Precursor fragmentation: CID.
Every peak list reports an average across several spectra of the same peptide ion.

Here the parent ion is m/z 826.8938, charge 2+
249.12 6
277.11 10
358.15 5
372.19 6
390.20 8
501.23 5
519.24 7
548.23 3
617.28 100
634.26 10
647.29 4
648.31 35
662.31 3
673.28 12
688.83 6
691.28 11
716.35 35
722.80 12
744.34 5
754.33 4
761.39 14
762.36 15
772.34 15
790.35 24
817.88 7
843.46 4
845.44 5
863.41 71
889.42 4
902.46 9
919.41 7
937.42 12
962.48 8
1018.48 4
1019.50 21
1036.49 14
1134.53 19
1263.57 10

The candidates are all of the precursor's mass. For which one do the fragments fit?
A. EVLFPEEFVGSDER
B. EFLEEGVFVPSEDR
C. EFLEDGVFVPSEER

C = EFLEDGVFVPSEER. b and y ions matched: 2 for A, 8 for B and 17 for C.

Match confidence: 99%
Marked peaks: y5+ at 617.28, y6+ at 716.35, y7+ at 863.41, y8+ at 962.48, y9+ at 1019.50, y10+ at 1134.53, y11+ at 1263.57, y12++ at 688.83, y13++ at 762.36, b2+ at 277.11, b3+ at 390.20, b4+ at 519.24, b5+ at 634.26, b6+ at 691.28, b7+ at 790.35, b8+ at 937.42, b9+ at 1036.49, b3-H2O+ at 372.19, b4-H2O+ at 501.23, b6-H2O+ at 673.28, b7-H2O+ at 772.34, b8-H2O+ at 919.41, b9-H2O+ at 1018.48, a2+ at 249.12, p-H2O++ at 817.88, int(LED) at 358.15